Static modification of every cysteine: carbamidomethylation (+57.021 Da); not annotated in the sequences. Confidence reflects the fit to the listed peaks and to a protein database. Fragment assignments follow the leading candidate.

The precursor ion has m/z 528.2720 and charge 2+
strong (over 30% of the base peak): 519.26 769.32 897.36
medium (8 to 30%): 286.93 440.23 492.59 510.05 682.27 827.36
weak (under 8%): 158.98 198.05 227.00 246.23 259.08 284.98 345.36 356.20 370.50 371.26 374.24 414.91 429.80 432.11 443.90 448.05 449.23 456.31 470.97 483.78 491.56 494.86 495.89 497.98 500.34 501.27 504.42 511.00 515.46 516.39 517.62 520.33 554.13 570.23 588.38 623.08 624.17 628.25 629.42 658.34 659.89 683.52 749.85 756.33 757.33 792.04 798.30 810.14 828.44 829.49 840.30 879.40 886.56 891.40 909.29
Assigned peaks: 246.23 y2+ +VK, 432.11 y4+ +SV, 682.27 y6+ +YS, 769.32 y7+ +S, 840.30 y8+ +A, 897.36 y9+ +G, 492.59 y10++ +S, 158.98 b2+ +AS, 286.93 b4+ +GA, 624.17 b7+ +SYS, 909.29 b10+ +SVV, 879.40 y9-H2O+, 440.23 y9-H2O++, 198.05 b3-H2O+, 891.40 b10-H2O+, 259.08 a4+
Proposed sequence: ASGASYSSVVK (99%)
Modified residues: none
Chemical formula: C45H74N12O17
Explained intensity: 41%
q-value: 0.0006
Taxon: Oryza sativa
Precursor neutral mass: 1054.529 Da
Stretches of unproven order: Y6-S7, S8-V9

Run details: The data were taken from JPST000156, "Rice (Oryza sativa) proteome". Organism: Oryza sativa. Sample details: material: undifferentiated cultured cells; extract: tryptic digest; fraction: IEF fraction 4. The peptides come from proteins digested with trypsin. Run on LTQ Orbitrap. Fragment tolerance: 0.5 m/z.